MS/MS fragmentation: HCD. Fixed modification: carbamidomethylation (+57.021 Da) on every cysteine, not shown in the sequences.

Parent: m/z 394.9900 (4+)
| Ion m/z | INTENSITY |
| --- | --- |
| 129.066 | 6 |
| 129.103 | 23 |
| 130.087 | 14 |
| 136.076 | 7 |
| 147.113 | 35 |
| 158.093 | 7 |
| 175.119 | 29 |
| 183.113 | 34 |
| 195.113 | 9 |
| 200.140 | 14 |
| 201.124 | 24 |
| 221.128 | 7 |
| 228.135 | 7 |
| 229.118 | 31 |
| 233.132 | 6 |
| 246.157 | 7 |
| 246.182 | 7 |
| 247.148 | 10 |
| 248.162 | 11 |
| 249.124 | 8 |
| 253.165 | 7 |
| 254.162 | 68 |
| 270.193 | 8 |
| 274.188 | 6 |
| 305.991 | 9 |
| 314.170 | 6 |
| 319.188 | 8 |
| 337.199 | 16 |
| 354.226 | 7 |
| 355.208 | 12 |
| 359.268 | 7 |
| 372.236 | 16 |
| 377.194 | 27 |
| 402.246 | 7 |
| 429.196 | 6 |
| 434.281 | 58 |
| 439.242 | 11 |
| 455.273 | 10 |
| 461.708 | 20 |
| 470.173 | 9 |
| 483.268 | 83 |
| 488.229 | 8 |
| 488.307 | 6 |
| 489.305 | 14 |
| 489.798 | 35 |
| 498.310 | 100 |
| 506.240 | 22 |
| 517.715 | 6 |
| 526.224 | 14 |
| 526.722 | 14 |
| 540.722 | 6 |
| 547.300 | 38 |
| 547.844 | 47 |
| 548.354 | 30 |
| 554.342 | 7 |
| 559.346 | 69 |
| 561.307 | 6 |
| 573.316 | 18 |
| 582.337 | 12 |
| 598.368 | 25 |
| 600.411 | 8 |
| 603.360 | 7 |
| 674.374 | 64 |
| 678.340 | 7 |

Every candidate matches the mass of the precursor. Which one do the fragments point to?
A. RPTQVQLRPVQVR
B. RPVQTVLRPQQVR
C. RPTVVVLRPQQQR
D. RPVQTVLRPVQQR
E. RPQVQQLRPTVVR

A. Per candidate, the matched b and y ions number 11 for A, 6 for B, 3 for C, 4 for D and 4 for E.

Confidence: 0.99
Peaks accounted for:
- y1-NH3+, 158.09
- y1+, 175.12
- internal QV-CO, 200.14
- internal QV, 228.14
- b4-H2O++, 233.13
- b2+, 254.16
- internal LR, 270.19
- y2+, 274.19
- b3-H2O+, 337.20
- b3+, 355.21
- y3+, 402.25
- y7++, 434.28
- a4+, 455.27
- b4+, 483.27
- y8-NH3++, 489.80
- y8++, 498.31
- y9++, 547.84
- a5+, 554.34
- b5+, 582.34
- y5+, 598.37
- y10-NH3++, 603.36